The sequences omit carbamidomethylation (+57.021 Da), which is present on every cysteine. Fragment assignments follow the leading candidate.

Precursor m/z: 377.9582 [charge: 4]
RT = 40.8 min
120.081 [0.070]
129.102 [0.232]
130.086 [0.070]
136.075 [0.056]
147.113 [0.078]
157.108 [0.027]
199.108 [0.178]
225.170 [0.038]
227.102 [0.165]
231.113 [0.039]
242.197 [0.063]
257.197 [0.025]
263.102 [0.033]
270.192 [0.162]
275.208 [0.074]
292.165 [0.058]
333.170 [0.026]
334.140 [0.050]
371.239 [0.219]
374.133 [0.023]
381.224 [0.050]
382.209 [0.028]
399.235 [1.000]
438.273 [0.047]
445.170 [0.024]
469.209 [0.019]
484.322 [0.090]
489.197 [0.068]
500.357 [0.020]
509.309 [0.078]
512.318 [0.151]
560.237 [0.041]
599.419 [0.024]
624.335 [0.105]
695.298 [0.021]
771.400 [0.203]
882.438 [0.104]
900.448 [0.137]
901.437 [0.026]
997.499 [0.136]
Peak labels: 120.081 [immonium F] | 129.102 [y1-H2O] | 130.086 [y1-NH3] | 136.075 [immonium Y] | 147.113 [y1] | 199.108 [internal PE-CO] | 227.102 [internal PE] | 242.197 [a2] | 257.197 [y2-H2O] | 263.102 [internal FD] | 270.192 [b2] | 275.208 [y2] | 292.165 [internal YK] | 333.170 [y8^3+] | 334.140 [internal FDA] | 371.239 [a3] | 381.224 [b3-H2O] | 382.209 [b3-NH3] | 399.235 [b3] | 438.273 [y3] | 484.322 [a4] | 489.197 [internal PEFD] | 509.309 [y4] | 512.318 [b4] | 560.237 [internal PEFDA] | 624.335 [y5] | 771.400 [y6] | 882.438 [y7-H2O] | 900.448 [y7] | 997.499 [y8]
Top hit: RIELPEFDAYKK (99%)
Mods: none | Chemical formula: C70H109N17O20 | Calculated monoisotopic mass: 1507.8035 Da | Intensity explained: 94% | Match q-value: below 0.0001 | Protein: 1,3-beta-glucanosyltransferase (SMACR_00788, A0A8S9A0L5) | Residues: 320-331 | Observed mass: 1507.804 Da | Stretches of unproven order: R1-I2

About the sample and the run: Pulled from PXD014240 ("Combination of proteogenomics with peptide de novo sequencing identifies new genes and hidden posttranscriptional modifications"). Biological source: Sordaria macrospora. Experimental condition: strain: R19027 (wild type); genotype: wild type; genome: PRJNA391581; material: mycelium; time: 7 days; medium: BMM liquid medium; method: trypsin digestion, pH 8. For digestion, trypsin was used.